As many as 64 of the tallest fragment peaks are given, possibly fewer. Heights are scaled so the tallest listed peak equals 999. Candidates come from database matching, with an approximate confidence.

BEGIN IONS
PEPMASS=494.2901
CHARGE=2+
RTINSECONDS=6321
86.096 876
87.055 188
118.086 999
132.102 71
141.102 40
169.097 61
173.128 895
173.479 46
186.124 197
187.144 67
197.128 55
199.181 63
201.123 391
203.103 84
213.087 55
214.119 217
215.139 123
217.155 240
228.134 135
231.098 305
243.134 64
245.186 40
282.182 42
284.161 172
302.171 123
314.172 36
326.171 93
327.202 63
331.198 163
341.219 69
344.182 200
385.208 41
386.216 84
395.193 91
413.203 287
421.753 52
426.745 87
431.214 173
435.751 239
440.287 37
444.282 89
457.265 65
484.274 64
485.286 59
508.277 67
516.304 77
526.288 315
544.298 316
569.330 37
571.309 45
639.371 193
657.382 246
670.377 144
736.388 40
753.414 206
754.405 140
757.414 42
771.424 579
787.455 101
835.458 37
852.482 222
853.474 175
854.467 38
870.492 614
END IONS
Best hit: SLTELLNVV
Est. probability: 0.99
Chemical formula: C44H78N10O15 | Theoretical neutral mass: 986.5648 Da | Error: +0.8 ppm | Share of listed intensity explained: 87% | Bonds covered: 7 of 8 | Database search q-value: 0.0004 | Protein match: BTB/POZ domain-containing protein 9 (BTBD9, Q96Q07) | Position in protein: 231-239 | Neutral mass: 986.566 Da | Order taken from the database: S1-L2
Assigned peaks: 86.10 [immonium L/I] | 87.06 [immonium N] | 118.09 [y1] | 173.13 [a2] | 186.12 [int NV-CO] | 187.14 [int LT-CO] | 197.13 [int LT-H2O] | 201.12 [b2] | 203.10 [int TE-CO] | 213.09 [int TE-H2O] | 214.12 [int NV] | 215.14 [int LT] | 217.16 [y2] | 228.13 [int LN] | 231.10 [int TE] | 243.13 [int EL] | 284.16 [b3-H2O] | 302.17 [b3] | 314.17 [y3-NH3] | 326.17 [int LTE-H2O] | 327.20 [int LNV] | 331.20 [y3] | 341.22 [int LLN] | 344.18 [int LTE] | 413.20 [b4-H2O] | 431.21 [b4] | 440.29 [int LLNV] | 444.28 [y4] | 457.27 [int LTEL] | 485.29 [precursor-H2O²⁺] | 516.30 [a5] | 526.29 [b5-H2O] | 544.30 [b5] | 639.37 [b6-H2O] | 657.38 [b6] | 753.41 [b7-H2O] | 754.41 [b7-NH3] | 771.42 [b7] | 787.46 [y7] | 852.48 [b8-H2O] | 853.47 [b8-NH3] | 870.49 [b8]

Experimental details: This sample is of Homo sapiens origin. The sample: run type: fraction series; strain: SK-N-MC expressing HLA-A*02:01; material: cells; health: Ewing sarcoma; treatment: interferon gamma; dose: 100 IU/mL; time: 24 h; extract: HLA class I peptides (bb7.2 immunoprecipitation); fraction: 7. Digestion: none; peptides measured without protease treatment. Spectra were recorded on Orbitrap Fusion using HCD fragmentation.